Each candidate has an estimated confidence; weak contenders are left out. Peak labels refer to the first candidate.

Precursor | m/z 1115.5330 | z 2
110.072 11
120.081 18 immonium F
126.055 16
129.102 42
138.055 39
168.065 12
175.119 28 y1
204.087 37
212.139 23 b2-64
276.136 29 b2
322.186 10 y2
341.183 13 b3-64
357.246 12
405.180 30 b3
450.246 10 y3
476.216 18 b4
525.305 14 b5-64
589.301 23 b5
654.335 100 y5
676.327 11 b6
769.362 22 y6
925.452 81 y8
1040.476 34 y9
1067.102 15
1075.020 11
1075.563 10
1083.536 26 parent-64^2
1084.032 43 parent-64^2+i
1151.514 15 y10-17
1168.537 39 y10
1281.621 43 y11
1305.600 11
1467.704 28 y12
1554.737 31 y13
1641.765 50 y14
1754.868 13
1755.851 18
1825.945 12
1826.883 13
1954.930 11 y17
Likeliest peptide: M[+15.9949]KEALSSWLQDGVDGFQFR (confidence 0.99)
PTMs: oxidation on M1
Calculated monoisotopic mass: 2229.0525 Da
Mass error: -0.5 ppm
Bonds covered: 15 of 18
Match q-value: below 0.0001
Species: Mus musculus

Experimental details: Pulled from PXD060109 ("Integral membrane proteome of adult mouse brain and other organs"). Organism: Mus musculus. Recorded for this sample: genotype: wild type; material: forebrain; extract: integral membrane fraction (carbonate-extracted); time: adult. Digest: trypsin.